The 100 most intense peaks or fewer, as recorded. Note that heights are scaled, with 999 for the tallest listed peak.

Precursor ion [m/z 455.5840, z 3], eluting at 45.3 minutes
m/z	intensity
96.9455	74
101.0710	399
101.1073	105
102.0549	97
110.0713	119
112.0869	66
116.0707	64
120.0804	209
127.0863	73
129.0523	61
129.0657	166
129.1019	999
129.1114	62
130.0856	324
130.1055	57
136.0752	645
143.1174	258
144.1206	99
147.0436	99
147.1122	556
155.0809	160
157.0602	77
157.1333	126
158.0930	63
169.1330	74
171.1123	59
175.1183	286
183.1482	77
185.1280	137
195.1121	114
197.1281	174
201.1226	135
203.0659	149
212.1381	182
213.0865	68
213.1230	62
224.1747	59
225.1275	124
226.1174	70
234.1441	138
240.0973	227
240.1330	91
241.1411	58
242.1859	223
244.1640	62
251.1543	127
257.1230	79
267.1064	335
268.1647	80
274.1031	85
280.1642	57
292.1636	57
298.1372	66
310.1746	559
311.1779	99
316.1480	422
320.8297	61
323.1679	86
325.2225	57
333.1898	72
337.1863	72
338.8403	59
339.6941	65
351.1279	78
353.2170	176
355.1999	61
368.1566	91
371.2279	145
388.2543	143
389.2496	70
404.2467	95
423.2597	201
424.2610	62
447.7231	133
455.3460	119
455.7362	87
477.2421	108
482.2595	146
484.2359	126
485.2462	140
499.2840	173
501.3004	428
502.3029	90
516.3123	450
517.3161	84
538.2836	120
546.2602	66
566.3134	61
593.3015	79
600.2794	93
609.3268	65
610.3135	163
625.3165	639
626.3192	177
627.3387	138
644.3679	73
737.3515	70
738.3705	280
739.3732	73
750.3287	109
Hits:
1. KLEQQLSDLYK, probability 99%
PTMs: none
Monoisotopic mass: 1363.7347 Da
Intensity explained: 45%
Neutral mass: 1363.730 Da
Residues whose order the peaks leave open: K1-L2
Explained peaks: y1 at 147.1122; y2 at 310.1746; y3 at 423.2597; y4 at 538.2836; y5 at 625.3165; b2 at 242.1859; b3 at 371.2279; b4 at 499.2840; b5 at 627.3387; y1-H2O at 129.1019; y1-NH3 at 130.0856; y2-H2O at 292.1636; b2-H2O at 224.1747; b3-H2O at 353.2170; b4-NH3 at 482.2595; b4-H2O^2 at 241.1411; b5-H2O at 609.3268; b5-NH3 at 610.3135; a1 at 101.1073; internal-LSD-H2O at 298.1372; internal-LSD at 316.1480; Q immonium at 101.0710; E immonium at 102.0549; Y immonium at 136.0752; y1-H2O M+1 at 130.1055; y2 M+1 at 311.1779; y3 M+1 at 424.2610; y5 M+1 at 626.3192

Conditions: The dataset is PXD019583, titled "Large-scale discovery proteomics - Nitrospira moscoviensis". The sample originates from Nitrospira moscoviensis. Recorded for this sample: run type: fraction series; strain: M-1; genome: NZ_CP011801.1; material: cells; medium: NOB mineral salts medium with nitrite; setting: membrane bioreactor, steady state; extract: soluble protein fraction, high pH reversed-phase fractionated; fraction: high pH fraction 3. The proteins had been digested by trypsin. Acquisition was done on Q Exactive.